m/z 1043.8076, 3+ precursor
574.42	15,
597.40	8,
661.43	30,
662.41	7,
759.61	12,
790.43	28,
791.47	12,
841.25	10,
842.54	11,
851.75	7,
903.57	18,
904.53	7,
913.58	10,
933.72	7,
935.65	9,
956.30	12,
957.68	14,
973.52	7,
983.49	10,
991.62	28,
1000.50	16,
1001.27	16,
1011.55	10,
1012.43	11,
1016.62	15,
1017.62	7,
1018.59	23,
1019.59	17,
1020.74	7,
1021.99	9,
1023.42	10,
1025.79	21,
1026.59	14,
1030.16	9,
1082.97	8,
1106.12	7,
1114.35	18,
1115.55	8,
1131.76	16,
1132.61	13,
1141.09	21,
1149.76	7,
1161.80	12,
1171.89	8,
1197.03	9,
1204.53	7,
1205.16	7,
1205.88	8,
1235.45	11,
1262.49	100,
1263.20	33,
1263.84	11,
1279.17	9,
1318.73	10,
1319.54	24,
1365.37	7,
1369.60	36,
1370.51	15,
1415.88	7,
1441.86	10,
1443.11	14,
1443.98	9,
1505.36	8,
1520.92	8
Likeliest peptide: MNM[Oxidation]TINEDALNWYKEELDLESGDQVR (70%); or M[Oxidation]NMTINEDALNWYKEELDLESGDQVR (30%)
These differ only in where the modification sits.
Source protein: Pyruvate dehydrogenase inhibitor (pdhI, Q45063)
Organism: Bacillus subtilis
Measured neutral mass: 3128.401 Da
Fragment matches for the first candidate: 574.42 is y5+, 661.43 is y6+, 662.41 is y6+ M+1, 759.61 is y13++, 790.43 is y7+, 791.47 is y7+ M+1, 841.25 is y14++, 903.57 is y8+, 904.53 is y8+ M+1, 935.65 is b15++, 1018.59 is y9+, 1019.59 is y9+ M+1, 1114.35 is b18++, 1131.76 is y10+ or y19-H2O++, 1149.76 is b10+, 1161.80 is b19-H2O++, 1205.16 is y20++, 1235.45 is b20++, 1262.49 is y21++, 1318.73 is y22++, 1369.60 is y23++, 1443.11 is y24++

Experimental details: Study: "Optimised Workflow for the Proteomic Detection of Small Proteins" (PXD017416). The sample is from Bacillus subtilis subsp. subtilis str. 168. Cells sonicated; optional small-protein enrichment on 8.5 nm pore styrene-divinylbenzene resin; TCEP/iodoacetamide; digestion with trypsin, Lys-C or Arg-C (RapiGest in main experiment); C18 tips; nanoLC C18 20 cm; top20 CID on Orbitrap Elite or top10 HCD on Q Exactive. Sample details: strain: 168 trp+; material: cells (intracellular proteins); extract: Arg-C digest; method: LTQ Orbitrap Elite, CID. enzyme=trypsin. Dissociation method: CID. Expect fragment mass errors of up to 0.5 m/z.